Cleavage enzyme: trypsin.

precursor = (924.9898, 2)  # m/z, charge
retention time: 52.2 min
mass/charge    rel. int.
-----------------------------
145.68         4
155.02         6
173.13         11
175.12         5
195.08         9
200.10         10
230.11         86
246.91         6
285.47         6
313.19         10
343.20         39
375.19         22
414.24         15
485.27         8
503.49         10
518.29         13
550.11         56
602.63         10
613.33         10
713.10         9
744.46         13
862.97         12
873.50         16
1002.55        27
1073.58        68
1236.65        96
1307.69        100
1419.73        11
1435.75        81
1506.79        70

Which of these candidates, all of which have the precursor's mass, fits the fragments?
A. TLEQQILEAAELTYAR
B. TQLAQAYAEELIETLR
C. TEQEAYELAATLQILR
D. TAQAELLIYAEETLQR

The peptide is TQLAQAYAEELIETLR (B).

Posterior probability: 99%
Fragment matches: y11 = 1307.69, y10 = 1236.65, b2 = 230.11, y12 = 1435.75, y13 = 1506.79, y9 = 1073.58, b3 = 343.20, y8 = 1002.55, y7 = 873.50, b4 = 414.24, y6 = 744.46, y4 = 518.29, QLA internal = 313.19, AQ internal = 200.10, b6 = 613.33, y1 = 175.12